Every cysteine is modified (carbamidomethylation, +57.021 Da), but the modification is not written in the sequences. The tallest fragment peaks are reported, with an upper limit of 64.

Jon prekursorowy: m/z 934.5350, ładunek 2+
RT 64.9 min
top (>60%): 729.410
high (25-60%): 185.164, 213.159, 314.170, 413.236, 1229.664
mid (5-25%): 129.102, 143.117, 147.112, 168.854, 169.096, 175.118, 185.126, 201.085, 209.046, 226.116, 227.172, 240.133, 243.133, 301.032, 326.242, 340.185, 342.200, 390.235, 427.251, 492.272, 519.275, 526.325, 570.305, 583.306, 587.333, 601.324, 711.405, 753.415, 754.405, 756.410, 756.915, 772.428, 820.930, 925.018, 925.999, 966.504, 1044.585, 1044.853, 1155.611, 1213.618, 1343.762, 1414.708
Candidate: IVLEAIGQTTIPIEKDK (prob. 0.99)
Modifications: none
Calculated mass: 1867.0666 Da
Cleavages seen: 9 of 16
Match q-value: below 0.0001
Source protein: 2,3-bisphosphoglycerate-dependent phosphoglycerate mutase (gpmA, A0A0K2G771)
Neutral mass: 1867.055 Da
Order not shown by the fragments: I1-V2, E4-A5, G7-Q8, T9-I11, P12-I13, K15-D16
Fragment assignments:
  729.410 y6
  1229.664 y11
  213.159 b2
  314.170 int LEA
  185.164 a2
  413.236 int VLEA
  243.133 int LE
  526.325 b5
  519.275 y4
  390.235 y3
  326.242 b3
  342.200 int VLE
  583.306 int PIEKD
  711.405 y6-H2O
  1044.585 y9
  1155.611 y10-NH3
  340.185 int PIE
  427.251 int LEAI
  147.112 y1
  129.102 y1-H2O
  201.085 int EA
  185.126 int AI

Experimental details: Source species: Nitrospira moscoviensis. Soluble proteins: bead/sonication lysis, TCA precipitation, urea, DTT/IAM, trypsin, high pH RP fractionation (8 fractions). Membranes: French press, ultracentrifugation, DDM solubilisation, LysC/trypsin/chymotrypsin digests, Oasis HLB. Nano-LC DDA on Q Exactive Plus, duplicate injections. Experimental condition: run type: fraction series; strain: M-1; genome: NZ_CP011801.1; material: cells; medium: NOB mineral salts medium with nitrite; setting: membrane bioreactor, steady state; extract: soluble protein fraction, high pH reversed-phase fractionated; fraction: high pH fraction 6. Digestion of the proteins employed trypsin.